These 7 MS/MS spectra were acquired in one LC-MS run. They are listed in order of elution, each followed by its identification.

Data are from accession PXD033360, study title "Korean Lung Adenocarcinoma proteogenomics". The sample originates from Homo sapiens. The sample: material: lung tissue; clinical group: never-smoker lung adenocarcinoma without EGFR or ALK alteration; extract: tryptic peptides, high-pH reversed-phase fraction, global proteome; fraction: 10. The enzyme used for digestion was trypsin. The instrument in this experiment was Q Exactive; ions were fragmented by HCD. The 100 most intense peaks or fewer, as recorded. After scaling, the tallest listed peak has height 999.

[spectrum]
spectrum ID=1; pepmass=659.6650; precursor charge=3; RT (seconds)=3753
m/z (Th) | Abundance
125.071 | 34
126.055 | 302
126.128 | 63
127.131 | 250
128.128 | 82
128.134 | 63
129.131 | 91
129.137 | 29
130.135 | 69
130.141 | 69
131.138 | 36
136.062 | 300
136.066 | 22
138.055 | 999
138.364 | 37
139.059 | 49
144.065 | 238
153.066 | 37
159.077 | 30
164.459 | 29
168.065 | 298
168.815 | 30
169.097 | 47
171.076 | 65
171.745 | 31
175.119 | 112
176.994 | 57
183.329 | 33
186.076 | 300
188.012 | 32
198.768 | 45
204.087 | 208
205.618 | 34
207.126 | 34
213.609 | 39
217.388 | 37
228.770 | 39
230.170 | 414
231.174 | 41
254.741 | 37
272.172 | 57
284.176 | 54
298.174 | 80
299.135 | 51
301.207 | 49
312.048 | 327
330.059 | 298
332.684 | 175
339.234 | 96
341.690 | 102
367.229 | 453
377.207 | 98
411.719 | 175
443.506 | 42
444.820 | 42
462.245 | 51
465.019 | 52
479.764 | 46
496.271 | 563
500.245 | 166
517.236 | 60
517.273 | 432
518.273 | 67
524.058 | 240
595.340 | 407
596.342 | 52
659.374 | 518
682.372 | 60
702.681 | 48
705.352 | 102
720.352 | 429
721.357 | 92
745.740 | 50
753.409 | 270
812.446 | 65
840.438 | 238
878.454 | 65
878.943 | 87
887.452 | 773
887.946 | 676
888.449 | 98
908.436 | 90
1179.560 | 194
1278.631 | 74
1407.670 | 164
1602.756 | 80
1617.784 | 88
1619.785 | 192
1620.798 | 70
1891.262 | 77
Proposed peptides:
* [TMT6plex]-HEVSASTQSTPASSR plus O-linked sugar of composition HexNAc1 (+203.079 Da), site not determined | strong
Fragment ions: {"138.055": "oxonium HexNAc fragment", "887.452": "Y0++", "887.946": "Y0++ isotope", "496.271": "b2", "367.229": "b1", "517.273": "y5", "230.170": "tag ion", "595.340": "b3", "186.076": "oxonium HexNAc-H2O", "168.065": "oxonium HexNAc-2H2O", "753.409": "b5", "127.131": "tag reporter", "840.438": "b6", "144.065": "oxonium HexNAc fragment", "204.087": "oxonium HexNAc", "1179.560": "y12", "332.684": "b4-H2O++", "411.719": "b6-H2O++", "500.245": "y5-NH3", "1407.670": "y14", "175.119": "y1", "341.690": "b4++", "705.352": "y7", "377.207": "b5++", "888.449": "Y0++ 2nd isotope", "339.234": "a1", "129.131": "tag reporter", "128.128": "tag reporter", "298.174": "b3++", "1278.631": "y13", "130.135": "tag reporter", "130.141": "tag reporter", "518.273": "y5 isotope", "812.446": "a6", "126.128": "tag reporter", "128.134": "tag reporter", "682.372": "b4", "596.342": "b3 isotope", "462.245": "b7-H2O++", "139.059": "oxonium HexNAc fragment isotope", "169.097": "int PA", "231.174": "tag ion isotope", "131.138": "tag reporter", "159.077": "int SA", "129.137": "tag reporter"}

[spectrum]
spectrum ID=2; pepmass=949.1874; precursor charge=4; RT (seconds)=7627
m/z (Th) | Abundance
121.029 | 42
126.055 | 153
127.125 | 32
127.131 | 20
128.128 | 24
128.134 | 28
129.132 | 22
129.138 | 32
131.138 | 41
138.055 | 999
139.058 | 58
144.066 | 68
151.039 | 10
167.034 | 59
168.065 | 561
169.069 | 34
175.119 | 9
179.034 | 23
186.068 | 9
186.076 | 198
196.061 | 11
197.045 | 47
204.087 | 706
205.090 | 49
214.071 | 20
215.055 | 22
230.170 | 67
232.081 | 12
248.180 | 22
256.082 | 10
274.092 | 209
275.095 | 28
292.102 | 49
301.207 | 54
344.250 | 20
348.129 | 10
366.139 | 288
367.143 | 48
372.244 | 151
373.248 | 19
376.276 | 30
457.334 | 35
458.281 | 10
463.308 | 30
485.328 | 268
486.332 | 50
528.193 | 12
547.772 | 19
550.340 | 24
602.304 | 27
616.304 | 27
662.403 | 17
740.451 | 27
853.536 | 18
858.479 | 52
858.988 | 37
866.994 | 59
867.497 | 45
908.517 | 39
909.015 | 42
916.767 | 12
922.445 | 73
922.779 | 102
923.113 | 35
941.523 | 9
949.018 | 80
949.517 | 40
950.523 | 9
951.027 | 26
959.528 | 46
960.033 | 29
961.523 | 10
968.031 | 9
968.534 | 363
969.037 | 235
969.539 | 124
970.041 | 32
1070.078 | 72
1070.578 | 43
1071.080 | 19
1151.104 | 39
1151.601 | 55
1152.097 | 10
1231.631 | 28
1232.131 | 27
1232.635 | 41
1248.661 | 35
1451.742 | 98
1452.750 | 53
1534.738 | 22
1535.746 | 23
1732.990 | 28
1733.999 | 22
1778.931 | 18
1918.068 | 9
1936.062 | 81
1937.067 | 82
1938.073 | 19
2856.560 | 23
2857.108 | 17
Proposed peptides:
* [TMT6plex]-AAIPSALDTNSSK[TMT6plex] carrying about 2061 Da of N-glycan of unsettled composition | strong
Fragment ions: {"138.055": "oxonium HexNAc fragment", "204.087": "oxonium HexNAc", "168.065": "oxonium HexNAc-2H2O", "968.534": "Y1++", "366.139": "oxonium HexHexNAc", "485.328": "b3", "969.037": "Y1++ isotope", "186.076": "oxonium HexNAc-H2O", "372.244": "b2", "969.539": "Y1++ 2nd isotope", "1937.067": "Y1 isotope", "1936.062": "Y1", "1070.078": "Y2++", "144.066": "oxonium HexNAc fragment", "230.170": "tag ion", "866.994": "Y0++", "139.058": "oxonium HexNAc fragment isotope", "1151.601": "Y3++ isotope", "301.207": "b1", "486.332": "b3 isotope", "205.090": "oxonium HexNAc isotope", "367.143": "oxonium HexHexNAc isotope", "867.497": "Y0++ isotope", "1070.578": "Y2++ isotope", "131.138": "tag reporter", "1232.635": "y10-NH3 isotope", "1151.104": "Y3++", "1248.661": "y10", "457.334": "a3", "169.069": "oxonium HexNAc-2H2O isotope", "129.138": "tag reporter", "127.125": "tag reporter", "970.041": "Y1++ 3rd isotope", "376.276": "y1", "463.308": "y2", "128.134": "tag reporter", "1231.631": "y10-NH3", "1732.990": "Y0", "740.451": "b6", "550.340": "y3", "128.128": "tag reporter", "129.132": "tag reporter", "1733.999": "Y0 isotope", "344.250": "a2", "127.131": "tag reporter", "373.248": "b2 isotope", "1071.080": "Y2++ 2nd isotope", "1938.073": "Y1 2nd isotope", "853.536": "b7", "528.193": "oxonium Hex2HexNAc", "1152.097": "Y3++ 2nd isotope"}

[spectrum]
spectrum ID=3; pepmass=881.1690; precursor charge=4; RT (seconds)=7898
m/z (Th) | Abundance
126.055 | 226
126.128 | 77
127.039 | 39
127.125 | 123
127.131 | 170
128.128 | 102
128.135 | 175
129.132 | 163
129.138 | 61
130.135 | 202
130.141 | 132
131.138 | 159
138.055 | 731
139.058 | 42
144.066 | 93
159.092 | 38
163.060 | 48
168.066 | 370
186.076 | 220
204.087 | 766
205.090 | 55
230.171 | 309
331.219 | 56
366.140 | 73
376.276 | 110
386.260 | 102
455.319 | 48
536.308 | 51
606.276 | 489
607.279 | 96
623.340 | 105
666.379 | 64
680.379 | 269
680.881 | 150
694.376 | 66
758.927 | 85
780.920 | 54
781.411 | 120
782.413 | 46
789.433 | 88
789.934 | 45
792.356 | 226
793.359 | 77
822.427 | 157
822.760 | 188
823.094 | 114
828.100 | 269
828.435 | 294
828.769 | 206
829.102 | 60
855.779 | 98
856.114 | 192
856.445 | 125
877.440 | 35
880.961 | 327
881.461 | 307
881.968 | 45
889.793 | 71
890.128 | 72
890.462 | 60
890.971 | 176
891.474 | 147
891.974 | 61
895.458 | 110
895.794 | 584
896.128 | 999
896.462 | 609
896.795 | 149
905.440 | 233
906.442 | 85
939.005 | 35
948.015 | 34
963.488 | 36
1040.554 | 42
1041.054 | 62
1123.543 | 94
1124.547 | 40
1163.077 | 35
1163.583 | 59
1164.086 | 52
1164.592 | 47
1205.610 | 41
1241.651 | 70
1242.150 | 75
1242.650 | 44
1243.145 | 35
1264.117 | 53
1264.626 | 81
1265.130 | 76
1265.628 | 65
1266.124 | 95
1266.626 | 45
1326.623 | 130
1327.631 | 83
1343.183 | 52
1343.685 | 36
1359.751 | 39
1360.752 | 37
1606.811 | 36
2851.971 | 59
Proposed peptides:
* [TMT6plex]-TC[Carbamidomethyl]DWLPK[TMT6plex]PNMSASC[Carbamidomethyl]K[TMT6plex] plus an N-glycan near 1038 Da; its composition is open, taking the precursor as the M+1 isotope peak | strong
Fragment ions: {"896.128": "Y1+++ isotope", "204.087": "oxonium HexNAc", "138.055": "oxonium HexNAc fragment", "896.462": "Y1+++ 2nd isotope", "895.794": "Y1+++", "606.276": "b3", "168.066": "oxonium HexNAc-2H2O", "230.171": "tag ion", "828.435": "Y0+++ isotope", "680.379": "b7++", "828.100": "Y0+++", "905.440": "b5", "792.356": "b4", "186.076": "oxonium HexNAc-H2O", "828.769": "Y0+++ 2nd isotope", "130.135": "tag reporter", "128.135": "tag reporter", "127.131": "tag reporter", "129.132": "tag reporter", "131.138": "tag reporter", "680.881": "b7++ isotope", "896.795": "Y1+++ 3rd isotope", "130.141": "tag reporter", "127.125": "tag reporter", "781.411": "y5", "376.276": "y1", "623.340": "y3", "128.128": "tag reporter", "607.279": "b3 isotope", "1123.543": "y8", "144.066": "oxonium HexNAc fragment", "789.433": "y10++", "906.442": "b5 isotope", "126.128": "tag reporter", "793.359": "b4 isotope", "1242.150": "Y0++ isotope", "366.140": "oxonium HexHexNAc", "1241.651": "Y0++", "694.376": "y4", "129.138": "tag reporter", "829.102": "Y0+++ 3rd isotope", "331.219": "b1", "205.090": "oxonium HexNAc isotope", "780.920": "y10-NH3++", "1343.183": "Y1++", "536.308": "y2", "455.319": "int PK[TMT6plex]", "782.413": "y5 isotope", "789.934": "y10++ isotope", "1242.650": "Y0++ 2nd isotope", "139.058": "oxonium HexNAc fragment isotope", "1124.547": "y8 isotope", "1359.751": "b7", "159.092": "W immonium", "1360.752": "b7 isotope", "963.488": "Y2+++", "1343.685": "Y1++ isotope", "1243.145": "Y0++ 3rd isotope", "877.440": "a5", "939.005": "y12++"}

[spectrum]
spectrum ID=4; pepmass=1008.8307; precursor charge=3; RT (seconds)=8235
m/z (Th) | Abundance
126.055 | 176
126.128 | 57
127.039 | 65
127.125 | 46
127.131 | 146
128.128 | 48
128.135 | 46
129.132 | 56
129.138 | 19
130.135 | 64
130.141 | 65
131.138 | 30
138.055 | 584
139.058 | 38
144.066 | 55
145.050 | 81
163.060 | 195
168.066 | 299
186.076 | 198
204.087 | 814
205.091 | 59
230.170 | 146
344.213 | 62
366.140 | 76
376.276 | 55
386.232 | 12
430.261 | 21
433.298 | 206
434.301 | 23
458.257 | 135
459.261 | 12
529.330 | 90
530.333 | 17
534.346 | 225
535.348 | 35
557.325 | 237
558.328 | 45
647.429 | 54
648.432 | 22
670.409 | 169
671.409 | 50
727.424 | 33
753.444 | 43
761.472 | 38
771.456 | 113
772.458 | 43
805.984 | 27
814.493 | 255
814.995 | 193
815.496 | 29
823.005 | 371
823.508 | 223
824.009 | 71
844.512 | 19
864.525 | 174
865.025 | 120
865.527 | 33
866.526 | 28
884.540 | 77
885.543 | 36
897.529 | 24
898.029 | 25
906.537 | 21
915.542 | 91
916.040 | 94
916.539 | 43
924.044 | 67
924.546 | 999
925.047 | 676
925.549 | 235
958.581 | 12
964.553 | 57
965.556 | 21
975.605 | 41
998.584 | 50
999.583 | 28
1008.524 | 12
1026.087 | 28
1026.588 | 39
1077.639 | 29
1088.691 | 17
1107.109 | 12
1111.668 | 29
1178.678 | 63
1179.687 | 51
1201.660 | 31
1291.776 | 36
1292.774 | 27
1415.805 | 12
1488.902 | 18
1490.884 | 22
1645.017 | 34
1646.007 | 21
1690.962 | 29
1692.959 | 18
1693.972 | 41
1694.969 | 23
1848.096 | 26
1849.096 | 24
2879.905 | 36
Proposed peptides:
* [TMT6plex]-NNVITLN[Glycan:HexNAc2Hex6]ITGK[TMT6plex] at M+1 | strong
Modified residues: a TMT 6/10/11-plex tag on the N-terminus, an N-glycan of composition HexNAc2Hex6 on N7 and a TMT 6/10/11-plex tag on K11 | Monoisotopic mass: 3022.4733 Da | Cleavages seen: 10 of 10 | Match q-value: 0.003 | Organism: Homo sapiens
Fragment ions: {"924.546": "Y1++", "204.087": "oxonium HexNAc", "925.047": "Y1++ isotope", "138.055": "oxonium HexNAc fragment", "823.005": "Y0++", "168.066": "oxonium HexNAc-2H2O", "557.325": "b3", "925.549": "Y1++ 2nd isotope", "534.346": "y3", "823.508": "Y0++ isotope", "433.298": "y2", "186.076": "oxonium HexNAc-H2O", "670.409": "b4", "127.131": "tag reporter", "230.170": "tag ion", "458.257": "b2", "771.456": "b5", "529.330": "a3", "884.540": "b6", "366.140": "oxonium HexHexNAc", "824.009": "Y0++ 2nd isotope", "130.141": "tag reporter", "130.135": "tag reporter", "344.213": "b1", "205.091": "oxonium HexNAc isotope", "126.128": "tag reporter", "129.132": "tag reporter", "144.066": "oxonium HexNAc fragment", "376.276": "y1", "647.429": "y4", "998.584": "b7", "671.409": "b4 isotope", "128.128": "tag reporter", "127.125": "tag reporter", "128.135": "tag reporter", "558.328": "b3 isotope", "772.458": "b5 isotope", "753.444": "b5-H2O", "975.605": "y7", "1026.588": "Y2++ isotope", "761.472": "y5", "139.058": "oxonium HexNAc fragment isotope", "885.543": "b6 isotope", "535.348": "y3 isotope", "1645.017": "Y0", "131.138": "tag reporter", "1111.668": "b8", "999.583": "b7 isotope", "1026.087": "Y2++", "1848.096": "Y1", "1849.096": "Y1 isotope", "434.301": "y2 isotope", "648.432": "y4 isotope", "430.261": "a2", "1646.007": "Y0 isotope", "129.138": "tag reporter", "1088.691": "y8", "530.333": "a3 isotope", "958.581": "y7-NH3", "459.261": "b2 isotope", "1107.109": "Y3++"}

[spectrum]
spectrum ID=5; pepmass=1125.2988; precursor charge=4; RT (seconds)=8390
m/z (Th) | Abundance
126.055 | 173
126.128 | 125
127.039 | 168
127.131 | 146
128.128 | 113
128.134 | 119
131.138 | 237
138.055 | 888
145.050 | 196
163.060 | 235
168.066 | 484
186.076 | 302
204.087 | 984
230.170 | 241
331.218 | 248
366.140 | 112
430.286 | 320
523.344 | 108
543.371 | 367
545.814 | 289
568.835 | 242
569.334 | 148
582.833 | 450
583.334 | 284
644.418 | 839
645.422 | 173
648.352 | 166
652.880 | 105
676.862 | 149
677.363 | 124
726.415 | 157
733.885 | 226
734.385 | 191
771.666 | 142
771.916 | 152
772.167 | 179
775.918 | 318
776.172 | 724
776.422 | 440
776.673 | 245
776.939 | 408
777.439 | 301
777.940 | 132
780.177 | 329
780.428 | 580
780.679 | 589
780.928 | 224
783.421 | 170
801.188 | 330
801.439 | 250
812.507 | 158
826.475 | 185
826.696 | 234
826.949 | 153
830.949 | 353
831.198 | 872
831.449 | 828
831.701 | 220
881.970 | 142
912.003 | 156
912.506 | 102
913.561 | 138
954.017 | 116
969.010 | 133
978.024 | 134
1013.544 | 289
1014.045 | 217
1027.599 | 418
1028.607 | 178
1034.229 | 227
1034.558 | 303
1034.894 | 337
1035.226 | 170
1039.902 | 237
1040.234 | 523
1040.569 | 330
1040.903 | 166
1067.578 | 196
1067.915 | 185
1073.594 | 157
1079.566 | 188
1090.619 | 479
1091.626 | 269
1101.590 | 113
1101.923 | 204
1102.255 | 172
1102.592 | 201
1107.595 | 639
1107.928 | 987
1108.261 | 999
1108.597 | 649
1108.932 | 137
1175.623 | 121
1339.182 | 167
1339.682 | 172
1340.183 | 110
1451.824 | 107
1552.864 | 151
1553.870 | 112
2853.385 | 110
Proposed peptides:
* [TMT6plex]-TVLTPATNHMGN[Glycan:HexNAc2Hex6]VTFTIPANREFK[TMT6plex] at M+2 | strong
Modified residues: a TMT 6/10/11-plex tag on the N-terminus, an N-glycan of composition HexNAc2Hex6 on N12 and a TMT 6/10/11-plex tag on K24 | Monoisotopic mass: 4495.1604 Da | Cleavages seen: 16 of 23 | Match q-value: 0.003 | Organism: Homo sapiens
Fragment ions: {"1108.261": "Y1+++ 2nd isotope", "1107.928": "Y1+++ isotope", "204.087": "oxonium HexNAc", "138.055": "oxonium HexNAc fragment", "831.198": "Y1++++ isotope", "644.418": "b4", "831.449": "Y1++++ 2nd isotope", "1108.597": "Y1+++ 3rd isotope", "1107.595": "Y1+++", "780.679": "Y0++++ 2nd isotope", "780.428": "Y0++++ isotope", "1040.234": "Y0+++ isotope", "168.066": "oxonium HexNAc-2H2O", "1090.619": "y7", "582.833": "b9++", "1027.599": "b8", "776.939": "y11++", "543.371": "b3", "830.949": "Y1++++", "1040.569": "Y0+++ 2nd isotope", "780.177": "Y0++++", "430.286": "b2", "186.076": "oxonium HexNAc-H2O", "777.439": "y11++ isotope", "545.814": "y7++", "583.334": "b9++ isotope", "1091.626": "y7 isotope", "331.218": "b1", "230.170": "tag ion", "131.138": "tag reporter", "1039.902": "Y0+++", "733.885": "b12++", "780.928": "Y0++++ 3rd isotope", "831.701": "Y1++++ 3rd isotope", "734.385": "b12++ isotope", "826.475": "y12++", "1028.607": "b8 isotope", "645.422": "b4 isotope", "783.421": "b13++", "648.352": "b10++", "1040.903": "Y0+++ 3rd isotope", "812.507": "b6", "726.415": "y10++", "1073.594": "y7-NH3", "912.003": "y14++", "1552.864": "y11", "676.862": "b11++", "127.131": "tag reporter", "913.561": "b7", "969.010": "y15-NH3++", "777.940": "y11++ 2nd isotope", "126.128": "tag reporter", "677.363": "b11++ isotope", "128.134": "tag reporter", "128.128": "tag reporter", "1553.870": "y11 isotope", "366.140": "oxonium HexHexNAc", "523.344": "y2", "1451.824": "y10", "652.880": "y9++", "912.506": "y14++ isotope"}

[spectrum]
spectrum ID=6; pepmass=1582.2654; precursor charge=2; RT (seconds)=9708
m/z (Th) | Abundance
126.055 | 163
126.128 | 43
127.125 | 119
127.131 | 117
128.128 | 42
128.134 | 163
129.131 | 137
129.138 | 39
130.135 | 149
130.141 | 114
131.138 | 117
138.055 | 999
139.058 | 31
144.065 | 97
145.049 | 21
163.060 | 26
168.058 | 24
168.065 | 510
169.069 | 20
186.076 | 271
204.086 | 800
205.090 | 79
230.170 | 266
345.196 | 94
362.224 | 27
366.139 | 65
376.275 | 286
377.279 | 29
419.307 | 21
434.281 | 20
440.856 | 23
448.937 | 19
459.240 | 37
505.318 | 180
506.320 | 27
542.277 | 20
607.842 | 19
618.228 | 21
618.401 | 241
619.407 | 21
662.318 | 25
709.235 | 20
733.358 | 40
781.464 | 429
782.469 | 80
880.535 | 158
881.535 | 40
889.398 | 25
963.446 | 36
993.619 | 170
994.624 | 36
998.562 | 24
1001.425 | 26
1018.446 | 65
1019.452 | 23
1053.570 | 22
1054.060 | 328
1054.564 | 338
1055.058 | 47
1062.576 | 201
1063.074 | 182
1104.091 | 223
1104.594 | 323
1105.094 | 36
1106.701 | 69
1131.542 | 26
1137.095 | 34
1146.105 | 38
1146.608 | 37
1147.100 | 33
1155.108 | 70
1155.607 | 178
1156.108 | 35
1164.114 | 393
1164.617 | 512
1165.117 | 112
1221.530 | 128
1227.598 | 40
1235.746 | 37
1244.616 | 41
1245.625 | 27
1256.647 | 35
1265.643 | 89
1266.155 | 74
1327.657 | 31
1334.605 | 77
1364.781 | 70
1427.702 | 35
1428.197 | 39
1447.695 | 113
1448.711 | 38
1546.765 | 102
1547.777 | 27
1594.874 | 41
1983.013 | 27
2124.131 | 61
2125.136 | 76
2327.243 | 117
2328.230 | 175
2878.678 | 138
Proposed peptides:
* [TMT6plex]-DNATEEEILVYLEK[TMT6plex] plus an N-glycan near 1038 Da; its composition is open, taking the precursor as the M+1 isotope peak | strong
Fragment ions: {"138.055": "oxonium HexNAc fragment", "204.086": "oxonium HexNAc", "1164.617": "Y1++ isotope", "168.065": "oxonium HexNAc-2H2O", "781.464": "y4", "1164.114": "Y1++", "376.275": "y1", "186.076": "oxonium HexNAc-H2O", "230.170": "tag ion", "618.401": "y3", "1062.576": "Y0++", "1063.074": "Y0++ isotope", "505.318": "y2", "2328.230": "Y1 isotope", "993.619": "y6", "128.134": "tag reporter", "880.535": "y5", "130.135": "tag reporter", "129.131": "tag reporter", "127.125": "tag reporter", "2327.243": "Y1", "127.131": "tag reporter", "131.138": "tag reporter", "130.141": "tag reporter", "1165.117": "Y1++ 2nd isotope", "144.065": "oxonium HexNAc fragment", "345.196": "b1", "1265.643": "Y2++", "782.469": "y4 isotope", "205.090": "oxonium HexNAc isotope", "2125.136": "Y0 isotope", "1266.155": "Y2++ isotope", "1364.781": "y9", "1106.701": "y7", "1018.446": "b7", "366.139": "oxonium HexHexNAc", "2124.131": "Y0", "126.128": "tag reporter", "128.128": "tag reporter", "1244.616": "b9", "1594.874": "y11", "881.535": "y5 isotope", "1227.598": "b9-NH3", "1428.197": "Y4++ isotope", "129.138": "tag reporter", "1235.746": "y8", "459.240": "b2", "994.624": "y6 isotope", "1427.702": "Y4++", "139.058": "oxonium HexNAc fragment isotope", "377.279": "y1 isotope", "1245.625": "b9 isotope", "506.320": "y2 isotope", "1131.542": "b8", "1001.425": "b7-NH3", "1019.452": "b7 isotope", "619.407": "y3 isotope", "169.069": "oxonium HexNAc-2H2O isotope"}

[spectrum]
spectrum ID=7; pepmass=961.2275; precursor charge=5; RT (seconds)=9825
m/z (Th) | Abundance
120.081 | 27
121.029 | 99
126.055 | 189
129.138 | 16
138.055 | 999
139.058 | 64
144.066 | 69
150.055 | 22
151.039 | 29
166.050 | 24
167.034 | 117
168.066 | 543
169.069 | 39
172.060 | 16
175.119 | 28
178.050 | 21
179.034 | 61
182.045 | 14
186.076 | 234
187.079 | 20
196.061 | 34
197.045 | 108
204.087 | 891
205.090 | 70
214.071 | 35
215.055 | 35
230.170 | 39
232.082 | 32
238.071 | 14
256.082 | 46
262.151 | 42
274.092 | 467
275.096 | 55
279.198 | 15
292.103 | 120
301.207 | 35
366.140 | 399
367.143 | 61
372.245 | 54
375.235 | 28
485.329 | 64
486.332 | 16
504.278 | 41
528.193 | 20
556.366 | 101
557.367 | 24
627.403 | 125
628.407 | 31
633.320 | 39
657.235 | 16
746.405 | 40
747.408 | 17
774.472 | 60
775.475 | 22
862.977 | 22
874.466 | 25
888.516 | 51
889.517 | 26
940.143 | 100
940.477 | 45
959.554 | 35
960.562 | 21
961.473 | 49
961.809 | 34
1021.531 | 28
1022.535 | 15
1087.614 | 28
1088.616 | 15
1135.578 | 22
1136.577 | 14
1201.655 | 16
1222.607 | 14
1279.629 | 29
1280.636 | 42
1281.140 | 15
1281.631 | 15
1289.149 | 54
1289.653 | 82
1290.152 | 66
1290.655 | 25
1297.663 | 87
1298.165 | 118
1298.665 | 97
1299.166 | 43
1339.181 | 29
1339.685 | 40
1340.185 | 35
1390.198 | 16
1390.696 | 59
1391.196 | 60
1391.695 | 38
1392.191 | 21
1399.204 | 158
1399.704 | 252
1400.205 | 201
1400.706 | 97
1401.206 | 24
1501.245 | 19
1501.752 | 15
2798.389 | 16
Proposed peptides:
* [TMT6plex]-AALAAFNAQNNGSNFQLEEISR with an N-glycan of about 2206 Da, composition not settled, taking the precursor as the M+2 isotope peak | strong
Fragment ions: {"138.055": "oxonium HexNAc fragment", "204.087": "oxonium HexNAc", "168.066": "oxonium HexNAc-2H2O", "274.092": "oxonium NeuAc-H2O", "366.140": "oxonium HexHexNAc", "1399.704": "Y1++ isotope", "186.076": "oxonium HexNAc-H2O", "1400.205": "Y1++ 2nd isotope", "1399.204": "Y1++", "627.403": "b5", "292.103": "oxonium NeuAc", "556.366": "b4", "1400.706": "Y1++ 3rd isotope", "205.090": "oxonium HexNAc isotope", "144.066": "oxonium HexNAc fragment", "139.058": "oxonium HexNAc fragment isotope", "485.329": "b3", "367.143": "oxonium HexHexNAc isotope", "774.472": "b6", "275.096": "oxonium NeuAc-H2O isotope", "372.245": "b2", "888.516": "b7", "262.151": "y2", "1280.636": "y11 isotope", "504.278": "y4", "746.405": "y6", "169.069": "oxonium HexNAc-2H2O isotope", "633.320": "y5", "230.170": "tag ion", "301.207": "b1", "959.554": "b8", "628.407": "b5 isotope", "1279.629": "y11", "175.119": "y1", "375.235": "y3", "1087.614": "b9", "1021.531": "y8", "120.081": "F immonium", "889.517": "b7 isotope", "874.466": "y7", "557.367": "b4 isotope", "1135.578": "y9", "775.475": "b6 isotope", "960.562": "b8 isotope", "528.193": "oxonium Hex2HexNAc", "187.079": "oxonium HexNAc-H2O isotope", "747.408": "y6 isotope", "129.138": "tag reporter", "1201.655": "b10", "657.235": "oxonium HexHexNAcNeuAc", "486.332": "b3 isotope", "1281.631": "y11 2nd isotope", "1022.535": "y8 isotope", "1088.616": "b9 isotope", "1136.577": "y9 isotope", "1222.607": "y10"}